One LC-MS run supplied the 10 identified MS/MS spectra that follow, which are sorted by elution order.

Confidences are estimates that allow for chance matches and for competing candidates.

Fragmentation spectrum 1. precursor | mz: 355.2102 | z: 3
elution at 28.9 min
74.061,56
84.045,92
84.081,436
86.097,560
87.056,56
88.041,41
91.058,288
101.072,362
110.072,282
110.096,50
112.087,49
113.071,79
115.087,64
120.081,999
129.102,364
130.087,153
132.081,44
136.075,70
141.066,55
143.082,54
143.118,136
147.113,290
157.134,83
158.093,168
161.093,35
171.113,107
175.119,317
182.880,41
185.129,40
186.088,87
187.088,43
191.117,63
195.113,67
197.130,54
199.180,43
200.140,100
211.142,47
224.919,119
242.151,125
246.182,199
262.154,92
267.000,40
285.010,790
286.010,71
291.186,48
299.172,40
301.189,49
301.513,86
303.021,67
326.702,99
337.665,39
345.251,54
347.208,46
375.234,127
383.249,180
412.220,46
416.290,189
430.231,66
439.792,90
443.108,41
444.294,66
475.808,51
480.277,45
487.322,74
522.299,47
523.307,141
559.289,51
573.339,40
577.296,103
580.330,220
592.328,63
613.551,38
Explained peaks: y1^2+ at 74.061, immonium E-H2O at 84.045, immonium K-NH3 at 84.081, immonium F at 120.081, y1-H2O at 129.102, y1-NH3 at 130.087, y1 at 147.113, b2 at 200.140, internal AAV at 242.151, y2 at 246.182, b3 at 301.189, y3 at 345.251, b4-H2O at 412.220, y4 at 416.290, b4 at 430.231, y5 at 487.322, b5-H2O at 559.289, b5 at 577.296
Putative peptide: KATEFAAVVK - 99%
Modifications: none
Explained intensity: 36%
Neutral mass: 1062.609 Da
Residues whose order the peaks leave open: K1-A2

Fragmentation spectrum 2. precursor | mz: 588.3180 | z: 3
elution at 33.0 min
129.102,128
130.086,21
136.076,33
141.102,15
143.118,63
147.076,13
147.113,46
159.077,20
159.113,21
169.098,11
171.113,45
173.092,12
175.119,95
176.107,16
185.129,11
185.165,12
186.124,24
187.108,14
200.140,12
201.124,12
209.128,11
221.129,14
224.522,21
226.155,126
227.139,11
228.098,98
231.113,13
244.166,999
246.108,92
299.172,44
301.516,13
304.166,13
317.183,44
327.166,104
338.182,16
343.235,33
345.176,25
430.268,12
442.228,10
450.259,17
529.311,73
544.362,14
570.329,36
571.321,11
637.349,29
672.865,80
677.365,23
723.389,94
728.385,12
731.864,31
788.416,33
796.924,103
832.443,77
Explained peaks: a2 at 143.118, b2 at 171.113, y1 at 175.119, y9^2+ at 529.311, y5 at 544.362, y11^2+ at 637.349, y12^2+ at 672.865, y13^2+ at 723.389, y14-NH3^2+ at 788.416, y14^2+ at 796.924, y15^2+ at 832.443
Putative peptide: VAFTATDERVEAAVKR - 90%
Modifications: none
Explained intensity: 24%
Neutral mass: 1761.932 Da
Residues whose order the peaks leave open: T6-D7, E8-E11, A12-K15

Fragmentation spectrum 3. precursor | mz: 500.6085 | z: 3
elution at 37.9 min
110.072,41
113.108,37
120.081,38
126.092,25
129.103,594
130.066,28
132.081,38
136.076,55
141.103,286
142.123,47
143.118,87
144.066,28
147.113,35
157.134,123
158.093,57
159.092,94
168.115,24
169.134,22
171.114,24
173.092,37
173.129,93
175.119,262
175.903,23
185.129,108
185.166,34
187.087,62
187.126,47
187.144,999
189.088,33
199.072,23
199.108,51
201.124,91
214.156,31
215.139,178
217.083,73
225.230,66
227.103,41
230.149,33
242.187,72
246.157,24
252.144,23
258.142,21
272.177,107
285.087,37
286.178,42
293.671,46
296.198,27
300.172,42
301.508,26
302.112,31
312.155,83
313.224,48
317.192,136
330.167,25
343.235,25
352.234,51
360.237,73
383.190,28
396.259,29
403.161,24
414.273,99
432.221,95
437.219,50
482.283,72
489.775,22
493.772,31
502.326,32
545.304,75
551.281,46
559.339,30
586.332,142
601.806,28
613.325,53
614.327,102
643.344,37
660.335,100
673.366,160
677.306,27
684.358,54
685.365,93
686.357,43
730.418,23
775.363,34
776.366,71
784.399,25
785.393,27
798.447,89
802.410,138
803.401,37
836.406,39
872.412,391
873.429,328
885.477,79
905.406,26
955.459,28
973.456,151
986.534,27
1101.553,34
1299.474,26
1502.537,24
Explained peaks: y1-NH3 at 158.093, y1 at 175.119, a2 at 187.144, b2 at 215.139, y2 at 246.157, b3 at 286.178, y3-NH3 at 300.172, internal ALK at 313.224, y3 at 317.192, internal LKT at 343.235, internal ALKT at 414.273, y4 at 432.221, y5 at 545.304, y10^2+ at 551.281, y12^2+ at 643.344, y6 at 660.335, y7 at 775.363, y8 at 872.412, y9-H2O at 955.459, y9 at 973.456, y10 at 1101.553
Putative peptide: TLALKTPDDLDAAR - 99%
Modifications: none
Explained intensity: 36%
Neutral mass: 1498.804 Da
Residues whose order the peaks leave open: T1-L2

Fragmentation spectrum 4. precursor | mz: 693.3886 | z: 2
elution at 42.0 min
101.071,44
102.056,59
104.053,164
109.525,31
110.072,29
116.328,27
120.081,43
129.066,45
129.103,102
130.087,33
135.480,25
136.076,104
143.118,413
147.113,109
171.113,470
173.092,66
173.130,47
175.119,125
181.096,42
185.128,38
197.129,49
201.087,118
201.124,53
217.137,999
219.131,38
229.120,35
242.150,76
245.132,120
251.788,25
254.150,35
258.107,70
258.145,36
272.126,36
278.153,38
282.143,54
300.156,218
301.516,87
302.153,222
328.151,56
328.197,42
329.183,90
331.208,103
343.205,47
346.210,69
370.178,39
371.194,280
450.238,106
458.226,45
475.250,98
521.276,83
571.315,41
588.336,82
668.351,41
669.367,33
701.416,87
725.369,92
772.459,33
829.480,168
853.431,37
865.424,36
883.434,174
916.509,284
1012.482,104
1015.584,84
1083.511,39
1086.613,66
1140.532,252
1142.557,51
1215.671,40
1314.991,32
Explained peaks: immonium Q at 101.071, immonium E at 102.056, internal GA at 129.066, y1-H2O at 129.103, y1-NH3 at 130.087, a2 at 143.118, y1 at 147.113, b2 at 171.113, internal EA-CO at 173.092, internal AL at 185.128, internal EA at 201.087, y2-NH3 at 201.124, internal VE at 229.120, internal GAL at 242.150, internal EQ at 258.107, internal AVS at 258.145, b3-H2O at 282.143, b3 at 300.156, y3-H2O at 328.197, y3-NH3 at 329.183, y3 at 346.210, b4 at 371.194, y4-NH3 at 458.226, y4 at 475.250, y5-NH3 at 571.315, y5 at 588.336, y6 at 701.416, y7 at 772.459, y8 at 829.480, y9 at 916.509, y10 at 1015.584, y11 at 1086.613, y12 at 1215.671
Putative peptide: AVEAVSGALLEQAK - 99%
Modifications: none
Explained intensity: 50%
Neutral mass: 1384.763 Da
Residues whose order the peaks leave open: A1-V2, Q12-A13
Probable co-eluting peptide: MIGAEGTGFATAMK [z=2] - b2 at 245.132, y2 at 278.153, b3 at 302.153, y4 at 450.238, y5 at 521.276, y7 at 725.369, y9 at 883.434, y10 at 1012.482, y11 at 1083.511, y12 at 1140.532

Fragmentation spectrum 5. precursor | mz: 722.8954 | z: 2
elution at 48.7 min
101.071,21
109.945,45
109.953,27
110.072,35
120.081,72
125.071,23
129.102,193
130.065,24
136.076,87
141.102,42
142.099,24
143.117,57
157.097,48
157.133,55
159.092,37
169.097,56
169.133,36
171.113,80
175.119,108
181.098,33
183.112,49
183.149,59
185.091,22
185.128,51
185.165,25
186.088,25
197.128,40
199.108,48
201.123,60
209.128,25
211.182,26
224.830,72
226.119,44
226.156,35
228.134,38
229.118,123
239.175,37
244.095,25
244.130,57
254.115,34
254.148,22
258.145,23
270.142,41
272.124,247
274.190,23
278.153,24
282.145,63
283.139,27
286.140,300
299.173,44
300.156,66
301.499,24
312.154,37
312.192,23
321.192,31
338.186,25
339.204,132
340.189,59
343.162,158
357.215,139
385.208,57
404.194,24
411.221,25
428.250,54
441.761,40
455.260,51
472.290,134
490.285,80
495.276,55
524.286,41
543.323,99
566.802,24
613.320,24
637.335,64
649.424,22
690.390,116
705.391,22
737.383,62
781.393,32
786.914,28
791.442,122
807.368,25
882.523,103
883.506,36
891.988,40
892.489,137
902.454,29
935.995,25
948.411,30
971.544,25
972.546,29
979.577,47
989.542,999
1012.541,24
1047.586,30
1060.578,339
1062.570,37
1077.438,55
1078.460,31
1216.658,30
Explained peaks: immonium F at 120.081, internal GV-CO at 129.102, internal AP-CO at 141.102, internal VA-CO at 143.117, internal GV at 157.097, internal AP at 169.097, internal VA at 171.113, y1 at 175.119, internal PT-H2O at 181.098, internal PT at 199.108, a2 at 201.123, internal GVA at 228.134, b2 at 229.118, a3 at 258.145, internal APT at 270.142, internal DGV at 272.124, internal PTT-H2O at 282.145, b3 at 286.140, internal PTT at 300.156, internal DGVA at 343.162, a4 at 357.215, b4 at 385.208, y4-NH3 at 455.260, y4 at 472.290, y9^2+ at 495.276, y5 at 543.323, y6 at 690.390, b8-H2O at 737.383, y7 at 791.442, y8 at 892.489, b9 at 902.454, y9 at 989.542, y10 at 1060.578
Putative peptide: LDGVAPTTFAPLSR - 99%
Modifications: none
Explained intensity: 62%
Neutral mass: 1443.776 Da
Residues whose order the peaks leave open: L1-D2, P11-S13

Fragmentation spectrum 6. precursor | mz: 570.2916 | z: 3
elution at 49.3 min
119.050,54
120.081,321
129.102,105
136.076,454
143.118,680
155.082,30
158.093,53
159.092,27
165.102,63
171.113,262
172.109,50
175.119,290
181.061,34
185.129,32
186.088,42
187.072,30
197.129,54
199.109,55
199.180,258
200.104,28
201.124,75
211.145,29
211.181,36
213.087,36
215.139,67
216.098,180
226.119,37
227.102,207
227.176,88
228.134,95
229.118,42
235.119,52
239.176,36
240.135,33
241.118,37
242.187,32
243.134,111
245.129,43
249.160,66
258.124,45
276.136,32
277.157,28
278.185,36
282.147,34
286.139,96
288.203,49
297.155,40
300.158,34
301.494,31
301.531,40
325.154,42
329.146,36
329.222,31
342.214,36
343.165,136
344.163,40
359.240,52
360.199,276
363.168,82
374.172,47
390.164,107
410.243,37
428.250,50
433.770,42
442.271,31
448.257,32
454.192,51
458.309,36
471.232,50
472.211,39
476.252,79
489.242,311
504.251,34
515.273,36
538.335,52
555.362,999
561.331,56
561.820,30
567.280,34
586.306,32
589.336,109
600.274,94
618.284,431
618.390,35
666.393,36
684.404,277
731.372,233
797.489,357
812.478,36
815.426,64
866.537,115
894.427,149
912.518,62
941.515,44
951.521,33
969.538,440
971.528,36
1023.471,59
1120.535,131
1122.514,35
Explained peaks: immonium F at 120.081, immonium Y at 136.076, y1-NH3 at 158.093, y1 at 175.119, a2 at 199.180, b2 at 227.176, y4^2+ at 245.129, y3 at 360.199, internal SQF at 363.168, internal FPE at 374.172, internal PEY at 390.164, b4 at 442.271, y4-H2O at 471.232, y4-NH3 at 472.211, internal ISQF at 476.252, y4 at 489.242, b5 at 589.336, y5-H2O at 600.274, y5 at 618.284, y6 at 731.372, b7 at 815.426, y7 at 894.427, y8 at 1023.471, y9 at 1120.535
Putative peptide: IISQFPEYLEEGQR - 99%
Modifications: none
Explained intensity: 37%
Neutral mass: 1707.853 Da
Residues whose order the peaks leave open: S3-Q4, G12-Q13

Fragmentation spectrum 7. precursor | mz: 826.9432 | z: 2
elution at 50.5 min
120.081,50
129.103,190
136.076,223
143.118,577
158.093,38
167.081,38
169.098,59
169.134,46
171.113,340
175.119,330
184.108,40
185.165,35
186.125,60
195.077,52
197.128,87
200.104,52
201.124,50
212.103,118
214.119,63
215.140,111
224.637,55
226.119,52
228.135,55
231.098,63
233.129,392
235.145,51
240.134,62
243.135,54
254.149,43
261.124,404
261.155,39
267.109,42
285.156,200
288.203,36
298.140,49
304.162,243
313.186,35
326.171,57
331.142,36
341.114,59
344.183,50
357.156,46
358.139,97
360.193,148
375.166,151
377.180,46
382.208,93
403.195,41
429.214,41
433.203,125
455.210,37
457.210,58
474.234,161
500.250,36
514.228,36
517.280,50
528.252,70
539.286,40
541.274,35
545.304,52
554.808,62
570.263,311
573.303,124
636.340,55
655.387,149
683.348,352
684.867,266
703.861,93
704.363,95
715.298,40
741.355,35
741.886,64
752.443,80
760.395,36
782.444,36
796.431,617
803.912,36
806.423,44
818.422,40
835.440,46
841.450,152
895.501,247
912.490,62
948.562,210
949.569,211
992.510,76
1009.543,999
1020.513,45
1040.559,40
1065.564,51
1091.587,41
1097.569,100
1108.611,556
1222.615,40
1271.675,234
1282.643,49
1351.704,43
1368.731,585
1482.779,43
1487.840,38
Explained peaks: immonium Y at 136.076, a2 at 143.118, y1-NH3 at 158.093, b2 at 171.113, y1 at 175.119, internal NP-CO at 184.108, internal VN-CO at 186.125, internal NP at 212.103, internal VN at 214.119, internal IN at 228.135, internal PY-CO at 233.129, internal PY at 261.124, internal HE at 267.109, b3 at 285.156, y2 at 304.162, internal VNV at 313.186, internal PYV at 360.193, internal NPY at 375.166, internal YVN at 377.180, b4 at 382.208, y3 at 433.203, internal NPYV at 474.234, y9^2+ at 554.808, y4 at 570.263, internal PYVNV at 573.303, y10^2+ at 636.340, y5 at 683.348, y11^2+ at 684.867, b7-NH3 at 741.355, y12^2+ at 741.886, y6 at 796.431, parent-NH3^2+ at 818.422, y7 at 895.501, y8-NH3 at 992.510, y8 at 1009.543, y9-NH3 at 1091.587, y9 at 1108.611, y10 at 1271.675, y11-NH3 at 1351.704, y11 at 1368.731, y12 at 1482.779
Putative peptide: GINPYVNVILHEER - 99%
Modifications: none
Explained intensity: 70%
Neutral mass: 1651.872 Da
Residues whose order the peaks leave open: G1-I2

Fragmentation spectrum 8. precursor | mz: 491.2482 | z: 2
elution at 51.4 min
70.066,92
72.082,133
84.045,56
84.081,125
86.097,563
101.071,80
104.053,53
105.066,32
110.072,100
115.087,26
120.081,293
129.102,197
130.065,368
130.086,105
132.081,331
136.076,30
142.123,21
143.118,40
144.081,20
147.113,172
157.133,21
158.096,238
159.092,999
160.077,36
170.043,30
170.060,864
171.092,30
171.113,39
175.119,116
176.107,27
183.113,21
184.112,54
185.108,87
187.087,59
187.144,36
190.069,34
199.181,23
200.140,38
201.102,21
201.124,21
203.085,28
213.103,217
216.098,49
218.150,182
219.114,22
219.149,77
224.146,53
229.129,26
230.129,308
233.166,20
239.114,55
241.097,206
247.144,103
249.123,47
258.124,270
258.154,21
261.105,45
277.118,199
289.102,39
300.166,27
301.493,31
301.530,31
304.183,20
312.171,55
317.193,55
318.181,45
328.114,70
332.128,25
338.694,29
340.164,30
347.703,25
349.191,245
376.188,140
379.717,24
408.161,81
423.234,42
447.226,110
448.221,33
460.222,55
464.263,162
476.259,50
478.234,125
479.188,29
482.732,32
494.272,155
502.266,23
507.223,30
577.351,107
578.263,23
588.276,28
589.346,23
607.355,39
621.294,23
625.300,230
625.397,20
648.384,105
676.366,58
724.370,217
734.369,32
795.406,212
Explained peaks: immonium V at 72.082, immonium E-H2O at 84.045, immonium K-NH3 at 84.081, immonium M at 104.053, immonium F at 120.081, y1-H2O at 129.102, y1-NH3 at 130.086, y1 at 147.113, immonium W at 159.092, y2-H2O at 200.140, y2-NH3 at 201.124, y2 at 218.150, a2 at 230.129, b2 at 258.124, internal AVF at 318.181, internal EMA at 332.128, y3 at 349.191, internal VFE at 376.188, internal FEM at 408.161, internal AVFE at 447.226, y4-H2O at 460.222, y4 at 478.234, parent-NH3^2+ at 482.732, y5 at 625.300, y6 at 724.370, y7 at 795.406
Putative peptide: WAVFEMAK - 99%
Modifications: none
Explained intensity: 43%
Neutral mass: 980.482 Da
Residues whose order the peaks leave open: none

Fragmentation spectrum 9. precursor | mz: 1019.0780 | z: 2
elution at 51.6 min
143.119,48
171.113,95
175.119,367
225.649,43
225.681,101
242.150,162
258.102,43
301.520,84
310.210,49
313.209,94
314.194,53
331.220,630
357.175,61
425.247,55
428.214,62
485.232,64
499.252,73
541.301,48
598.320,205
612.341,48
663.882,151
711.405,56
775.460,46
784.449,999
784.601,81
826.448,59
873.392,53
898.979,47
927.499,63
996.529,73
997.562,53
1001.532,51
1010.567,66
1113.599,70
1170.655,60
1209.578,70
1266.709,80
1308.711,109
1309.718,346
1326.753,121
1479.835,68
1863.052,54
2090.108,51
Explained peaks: a2 at 143.119, b2 at 171.113, y1 at 175.119, b3 at 242.150, y2-H2O at 313.209, y2-NH3 at 314.194, y2 at 331.220, internal QID at 357.175, b6 at 541.301, b7 at 598.320, y12^2+ at 663.882, b8 at 711.405, y15^2+ at 784.449, y7-NH3 at 826.448, y8-NH3 at 927.499, parent-NH3^2+ at 1010.567, y10-NH3 at 1113.599, y12-NH3 at 1309.718, y12 at 1326.753, y14-NH3 at 1479.835, b19 at 1863.052
Putative peptide: VAALDAGLPVSVTGVQIDRR - 90%
Modifications: none
Explained intensity: 73%
Neutral mass: 2036.141 Da
Residues whose order the peaks leave open: V1-A2, L4-D5, P9-D18

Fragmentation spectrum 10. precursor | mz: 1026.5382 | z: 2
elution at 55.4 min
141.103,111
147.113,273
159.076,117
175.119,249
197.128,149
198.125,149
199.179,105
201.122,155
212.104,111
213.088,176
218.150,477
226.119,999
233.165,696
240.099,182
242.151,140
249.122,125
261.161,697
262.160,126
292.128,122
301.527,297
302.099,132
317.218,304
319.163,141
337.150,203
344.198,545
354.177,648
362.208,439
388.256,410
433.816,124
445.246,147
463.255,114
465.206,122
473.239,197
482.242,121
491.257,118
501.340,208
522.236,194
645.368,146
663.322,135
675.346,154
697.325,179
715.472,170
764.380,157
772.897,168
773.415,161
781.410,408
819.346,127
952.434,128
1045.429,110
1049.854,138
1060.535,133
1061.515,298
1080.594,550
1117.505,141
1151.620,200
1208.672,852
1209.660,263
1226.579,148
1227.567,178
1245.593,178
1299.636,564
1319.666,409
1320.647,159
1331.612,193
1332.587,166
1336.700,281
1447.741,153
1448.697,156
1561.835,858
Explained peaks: y1 at 147.113, internal AS at 159.076, internal PQ-CO at 198.125, y2-NH3 at 201.122, y2 at 218.150, internal PQ at 226.119, a2 at 233.165, internal AVA at 242.151, internal FT at 249.122, b2 at 261.161, y3 at 317.218, b3-H2O at 344.198, internal PQQ at 354.177, b3 at 362.208, y4 at 388.256, a4 at 463.255, b4-H2O at 473.239, b4 at 491.257, y5 at 501.340, y7 at 715.472, y15-NH3^2+ at 772.897, y15^2+ at 781.410, y10 at 1080.594, y11 at 1151.620, y13 at 1336.700, y14-NH3 at 1447.741, y15 at 1561.835
Putative peptide: IFTEPQQGASYDTLLAVAK - 99%
Modifications: none
Explained intensity: 54%
Neutral mass: 2051.062 Da
Residues whose order the peaks leave open: I1-F2, P5-Q6, Q7-G8, S10-D12, T13-L14

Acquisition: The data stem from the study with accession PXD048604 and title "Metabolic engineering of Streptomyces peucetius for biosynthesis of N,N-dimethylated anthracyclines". The sample was obtained from Streptomyces peucetius subsp. caesius. Peptides were produced with trypsin as the protease. Acquisition: HCD on Q Exactive HF.